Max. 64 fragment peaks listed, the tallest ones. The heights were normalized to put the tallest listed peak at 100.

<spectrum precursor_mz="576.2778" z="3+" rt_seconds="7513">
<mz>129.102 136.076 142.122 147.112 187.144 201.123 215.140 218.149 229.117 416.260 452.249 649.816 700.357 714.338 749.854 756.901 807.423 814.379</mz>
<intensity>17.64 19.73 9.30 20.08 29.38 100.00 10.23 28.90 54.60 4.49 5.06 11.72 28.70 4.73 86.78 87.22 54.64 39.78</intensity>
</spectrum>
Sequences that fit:
- VEAEWNQRFDAYAK | 99%
Chemical formula: C78H111N21O24
Calculated mass: 1725.8111 Da
Error: +0.3 ppm
Bonds covered: 7 of 13
Observed mass: 1725.812 Da
Residues the ladder does not order: A3-E4, W5-R8, F9-D10, A11-Y12
Assignments: 129.10 y1-H2O | 136.08 imm(Y) | 147.11 y1 | 201.12 a2 | 218.15 y2 | 229.12 b2 | 452.25 y4 | 649.82 y10++ | 714.34 y6 | 749.85 y12++ | 814.38 y13++

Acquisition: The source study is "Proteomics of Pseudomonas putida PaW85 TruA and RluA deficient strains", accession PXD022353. The sample is from Pseudomonas putida KT2440. The sample: strain: PaW85 (KT2440 isogenic); material: whole cells; genotype: truA deletion; medium: M9 glucose + casamino acids; time: mid-log phase. The digesting enzyme was trypsin. These spectra were measured on LTQ Orbitrap XL.